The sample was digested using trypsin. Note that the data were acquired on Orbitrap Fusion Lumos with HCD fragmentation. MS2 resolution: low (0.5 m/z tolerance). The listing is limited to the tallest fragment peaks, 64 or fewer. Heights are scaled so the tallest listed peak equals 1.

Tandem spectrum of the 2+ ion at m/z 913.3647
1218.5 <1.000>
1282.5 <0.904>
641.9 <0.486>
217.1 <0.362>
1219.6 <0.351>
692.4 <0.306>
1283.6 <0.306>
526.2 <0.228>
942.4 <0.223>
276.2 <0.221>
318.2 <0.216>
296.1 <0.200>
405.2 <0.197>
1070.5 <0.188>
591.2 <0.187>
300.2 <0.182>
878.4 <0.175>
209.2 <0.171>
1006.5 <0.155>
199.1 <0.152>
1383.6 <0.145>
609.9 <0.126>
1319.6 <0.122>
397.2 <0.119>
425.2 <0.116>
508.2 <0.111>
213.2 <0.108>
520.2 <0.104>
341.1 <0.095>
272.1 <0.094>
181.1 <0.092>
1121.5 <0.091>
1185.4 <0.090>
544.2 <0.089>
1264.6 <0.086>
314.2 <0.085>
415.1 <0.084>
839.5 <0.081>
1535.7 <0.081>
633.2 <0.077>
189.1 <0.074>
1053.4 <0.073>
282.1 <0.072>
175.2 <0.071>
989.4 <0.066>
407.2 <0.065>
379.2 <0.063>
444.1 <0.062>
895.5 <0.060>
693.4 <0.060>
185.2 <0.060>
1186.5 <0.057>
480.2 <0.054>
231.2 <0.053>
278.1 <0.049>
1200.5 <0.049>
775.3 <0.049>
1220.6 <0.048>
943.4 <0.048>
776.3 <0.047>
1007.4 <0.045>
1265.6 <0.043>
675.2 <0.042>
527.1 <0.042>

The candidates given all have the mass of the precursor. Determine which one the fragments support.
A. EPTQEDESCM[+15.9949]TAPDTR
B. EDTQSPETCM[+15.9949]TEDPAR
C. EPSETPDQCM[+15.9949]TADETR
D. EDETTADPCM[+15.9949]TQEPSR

C
b and y ions matched in the spectrum: 2 for A, 4 for B, 15 for C and 1 for D.

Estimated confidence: 99%
Fragment annotation: 175.2: y1; 276.2: y2; 405.2: y3; 520.2: y4; 591.2: y5; 692.4: y6; 839.5: y7; 942.4: y8; 1070.5: y9; 1185.4: y10; 1282.5: y11; 641.9: y11^2+; 1383.6: y12; 314.2: b3; 544.2: b5; 675.2: y6-17; 1053.4: y9-17; 1264.6: y11-18; 209.2: b2-18; 296.1: b3-18; 425.2: b4-18; 526.2: b5-18; 1218.5: b11-17; 199.1: a2; 415.1: a4; 527.1: b5-18 isotope; 693.4: y6 isotope; 943.4: y8 isotope; 1186.5: y10 isotope; 1219.6: b11-17 isotope; 1265.6: y11-18 isotope; 1283.6: y11 isotope